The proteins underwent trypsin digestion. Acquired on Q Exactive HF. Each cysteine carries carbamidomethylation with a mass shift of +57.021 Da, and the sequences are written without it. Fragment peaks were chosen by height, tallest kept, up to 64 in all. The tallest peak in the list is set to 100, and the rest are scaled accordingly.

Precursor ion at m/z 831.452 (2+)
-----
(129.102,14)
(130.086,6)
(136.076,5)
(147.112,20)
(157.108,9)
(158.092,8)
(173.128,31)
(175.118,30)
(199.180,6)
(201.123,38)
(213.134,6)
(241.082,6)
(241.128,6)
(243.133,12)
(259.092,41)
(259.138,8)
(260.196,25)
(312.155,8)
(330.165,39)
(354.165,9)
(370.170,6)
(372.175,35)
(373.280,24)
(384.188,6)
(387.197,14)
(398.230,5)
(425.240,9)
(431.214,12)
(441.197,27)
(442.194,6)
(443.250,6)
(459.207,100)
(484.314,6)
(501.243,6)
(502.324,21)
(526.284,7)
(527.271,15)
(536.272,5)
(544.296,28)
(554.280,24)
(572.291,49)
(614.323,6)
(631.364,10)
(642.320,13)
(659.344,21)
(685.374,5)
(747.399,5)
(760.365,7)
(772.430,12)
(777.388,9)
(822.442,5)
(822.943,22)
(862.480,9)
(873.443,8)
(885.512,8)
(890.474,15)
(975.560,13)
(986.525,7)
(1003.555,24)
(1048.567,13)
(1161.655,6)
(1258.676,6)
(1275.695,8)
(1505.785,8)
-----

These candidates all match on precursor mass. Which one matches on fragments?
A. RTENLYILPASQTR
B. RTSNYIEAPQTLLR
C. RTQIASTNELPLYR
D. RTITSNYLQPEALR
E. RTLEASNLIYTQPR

Answer: A, RTENLYILPASQTR. A count of matched b and y ions gives 15 for A, 2 for B, 2 for C, 2 for D and 3 for E.

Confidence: almost certain, 99%
Fragment annotation:
* 136.076 = Imm-Y
* 157.108 = y1-H2O
* 158.092 = y1-NH3
* 175.118 = y1
* 241.128 = b2-NH3
* 259.138 = y2-NH3
* 370.170 = b3-NH3
* 384.188 = internal-PASQ
* 387.197 = b3
* 501.243 = b4
* 614.323 = b5
* 642.320 = y6-NH3
* 659.344 = y6
* 760.365 = b6-NH3
* 772.430 = y7
* 777.388 = b6
* 822.442 = precursor-H2O²⁺
* 822.943 = precursor-NH3²⁺
* 862.480 = a7
* 873.443 = b7-NH3
* 885.512 = y8
* 890.474 = b7
* 975.560 = a8
* 986.525 = b8-NH3
* 1003.555 = b8
* 1048.567 = y9
* 1161.655 = y10
* 1258.676 = b11
* 1275.695 = y11
* 1505.785 = y13